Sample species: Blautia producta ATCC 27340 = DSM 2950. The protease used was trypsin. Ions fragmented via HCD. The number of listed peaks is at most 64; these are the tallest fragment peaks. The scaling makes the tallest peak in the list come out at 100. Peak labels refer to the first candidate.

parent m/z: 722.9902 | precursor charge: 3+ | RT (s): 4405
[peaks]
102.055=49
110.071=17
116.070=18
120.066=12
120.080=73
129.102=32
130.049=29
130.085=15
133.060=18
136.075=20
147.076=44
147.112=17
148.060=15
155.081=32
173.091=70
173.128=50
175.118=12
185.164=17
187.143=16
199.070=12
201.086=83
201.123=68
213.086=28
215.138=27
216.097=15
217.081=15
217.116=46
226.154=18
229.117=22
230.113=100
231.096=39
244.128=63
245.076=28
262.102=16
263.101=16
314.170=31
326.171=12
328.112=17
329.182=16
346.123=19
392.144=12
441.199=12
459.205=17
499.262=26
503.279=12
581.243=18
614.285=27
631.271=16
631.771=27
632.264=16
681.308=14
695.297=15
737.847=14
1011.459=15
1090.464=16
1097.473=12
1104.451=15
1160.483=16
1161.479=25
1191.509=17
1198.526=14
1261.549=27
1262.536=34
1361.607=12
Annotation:
102.055 → imm. E
110.071 → imm. H
120.080 → imm. F
129.102 → y1-H2O
130.085 → y1-NH3
147.112 → y1
173.091 → a2
201.086 → b2
328.112 → internal DET-H2O
346.123 → internal DET
392.144 → internal EFD
459.205 → internal DETL
499.262 → y4
581.243 → y10^2+
614.285 → y5
631.771 → y11^2+
681.308 → y12^2+
737.847 → y13^2+
1104.451 → y9
1161.479 → y10
1198.526 → y11-CH4SO
1262.536 → y11
1361.607 → y12
Match: AEFDETLVTGN(+0.98)DM(+15.99)IDSQHK
Chance of being right: 0.95
Mods: deamidation on N11 and oxidation on M13; Precursor error: +3.0 ppm; Cleavages seen: 9 of 18; Residues the ladder does not order: A1-E2, F3-T6, N11-I14, S16-H18